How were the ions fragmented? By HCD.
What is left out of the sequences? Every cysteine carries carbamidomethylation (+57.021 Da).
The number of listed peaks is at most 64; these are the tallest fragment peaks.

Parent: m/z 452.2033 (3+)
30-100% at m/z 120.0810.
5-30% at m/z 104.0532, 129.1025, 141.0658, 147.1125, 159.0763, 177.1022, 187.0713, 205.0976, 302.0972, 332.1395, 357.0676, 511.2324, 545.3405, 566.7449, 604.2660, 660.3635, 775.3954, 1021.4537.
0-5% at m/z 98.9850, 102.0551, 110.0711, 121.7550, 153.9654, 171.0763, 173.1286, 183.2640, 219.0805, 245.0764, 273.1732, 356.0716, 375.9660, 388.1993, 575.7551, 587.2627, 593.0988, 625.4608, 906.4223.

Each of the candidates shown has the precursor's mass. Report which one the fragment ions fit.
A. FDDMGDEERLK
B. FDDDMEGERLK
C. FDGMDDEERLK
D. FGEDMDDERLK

(D)

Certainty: 99%
Assignments: 147.1125 is y1; 545.3405 is y4; 273.1732 is y4++; 660.3635 is y5; 775.3954 is y6; 388.1993 is y6++; 906.4223 is y7; 1021.4537 is y8; 511.2324 is y8++; 575.7551 is y9++; 604.2660 is y10++; 205.0976 is b2; 129.1025 is y1-H2O; 566.7449 is y9-H2O++; 177.1022 is a2; 159.0763 is internal GE-CO; 187.0713 is internal GE; 245.0764 is internal ED; 302.0972 is internal GED; 102.0551 is imm. E; 104.0532 is imm. M; 120.0810 is imm. F